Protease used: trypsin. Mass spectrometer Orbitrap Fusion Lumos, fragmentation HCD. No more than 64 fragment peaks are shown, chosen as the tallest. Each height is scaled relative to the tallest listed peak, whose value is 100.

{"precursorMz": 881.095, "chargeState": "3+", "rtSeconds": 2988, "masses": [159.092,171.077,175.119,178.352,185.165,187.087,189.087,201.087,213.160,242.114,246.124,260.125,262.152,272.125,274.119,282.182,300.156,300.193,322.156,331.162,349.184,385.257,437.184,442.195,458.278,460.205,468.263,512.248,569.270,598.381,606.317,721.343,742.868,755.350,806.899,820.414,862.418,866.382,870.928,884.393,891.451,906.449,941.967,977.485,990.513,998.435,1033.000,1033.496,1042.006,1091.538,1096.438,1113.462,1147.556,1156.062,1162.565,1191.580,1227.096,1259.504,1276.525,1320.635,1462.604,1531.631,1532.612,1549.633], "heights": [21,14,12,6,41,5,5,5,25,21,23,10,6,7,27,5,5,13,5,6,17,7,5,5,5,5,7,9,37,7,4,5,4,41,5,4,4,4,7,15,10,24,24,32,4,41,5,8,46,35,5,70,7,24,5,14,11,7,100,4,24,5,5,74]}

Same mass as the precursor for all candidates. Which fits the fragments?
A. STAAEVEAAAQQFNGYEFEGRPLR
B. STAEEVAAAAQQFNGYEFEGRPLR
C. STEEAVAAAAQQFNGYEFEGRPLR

The answer is A. The b and y ions that match come to 18 for A, 13 for B and 12 for C.

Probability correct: 0.99
Labelled peaks: {"b2-H2O": 171.077, "y1": 175.119, "b2": 189.087, "b3-H2O": 242.114, "b3": 260.125, "AAE internal": 272.125, "AEV internal": 300.156, "b4": 331.162, "y3": 385.257, "b5-H2O": 442.195, "b5": 460.205, "y5": 598.381, "y12(2+)": 742.868, "y13(2+)": 806.899, "y14-NH3(2+)": 862.418, "y14(2+)": 870.928, "y15(2+)": 906.449, "y16(2+)": 941.967, "y17(2+)": 977.485, "y18-H2O(2+)": 1033.000, "y18-NH3(2+)": 1033.496, "y18(2+)": 1042.006, "y19(2+)": 1091.538, "y20-NH3(2+)": 1147.556, "y20(2+)": 1156.062, "y21(2+)": 1191.580, "y22(2+)": 1227.096, "y11-NH3": 1320.635}